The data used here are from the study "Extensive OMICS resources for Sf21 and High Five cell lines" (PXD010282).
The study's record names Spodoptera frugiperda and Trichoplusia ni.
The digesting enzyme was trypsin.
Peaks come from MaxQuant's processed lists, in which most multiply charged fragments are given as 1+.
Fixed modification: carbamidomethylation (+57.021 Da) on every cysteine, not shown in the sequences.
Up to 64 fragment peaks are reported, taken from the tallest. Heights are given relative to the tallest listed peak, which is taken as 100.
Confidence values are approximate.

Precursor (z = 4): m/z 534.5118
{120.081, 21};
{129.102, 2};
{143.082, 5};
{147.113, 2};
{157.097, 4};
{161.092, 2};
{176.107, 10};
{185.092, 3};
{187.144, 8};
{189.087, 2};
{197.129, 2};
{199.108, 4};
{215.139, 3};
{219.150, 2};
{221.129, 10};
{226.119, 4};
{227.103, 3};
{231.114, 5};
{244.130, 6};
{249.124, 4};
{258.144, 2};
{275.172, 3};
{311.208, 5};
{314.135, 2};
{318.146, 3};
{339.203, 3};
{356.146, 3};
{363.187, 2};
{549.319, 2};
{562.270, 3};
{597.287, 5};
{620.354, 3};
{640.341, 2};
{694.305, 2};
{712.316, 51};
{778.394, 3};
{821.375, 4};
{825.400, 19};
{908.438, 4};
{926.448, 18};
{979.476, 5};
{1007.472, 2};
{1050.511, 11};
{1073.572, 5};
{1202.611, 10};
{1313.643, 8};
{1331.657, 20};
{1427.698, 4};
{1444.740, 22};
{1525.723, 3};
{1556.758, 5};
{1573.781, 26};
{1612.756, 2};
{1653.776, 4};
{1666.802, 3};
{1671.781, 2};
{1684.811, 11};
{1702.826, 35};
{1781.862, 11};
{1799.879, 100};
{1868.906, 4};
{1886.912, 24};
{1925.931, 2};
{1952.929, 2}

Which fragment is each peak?
y14+ 1799.879, y13+ 1702.826, y12+ 1573.781, y15+ 1886.912, y11+ 1444.740, F immonium 120.081, y10+ 1331.657, y14-H2O+ 1781.862, y13-H2O+ 1684.811, a2+ 221.129, y9+ 1202.611, y10-H2O+ 1313.643, y12-NH3+ 1556.758, b2-H2O+ 231.114, y8+ 1073.572, y15-H2O+ 1868.906, b2+ 249.124, internal PE-CO 199.108, internal SP-CO 157.097, internal PE 227.103, internal PEE 356.146, b3-H2O+ 318.146, internal SP 185.092, y12-H2O++ 778.394, y2+ 275.172, internal TS-CO 161.092, y1+ 147.113, internal SPE 314.135, y2-NH3+ 258.144, y1-H2O+ 129.102, internal TS 189.087

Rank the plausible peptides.
* FTSPEELEEQRKQEEQK (firm)

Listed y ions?
y1, y2, y8, y9, y10, y11, y12, y13, y14 and y15.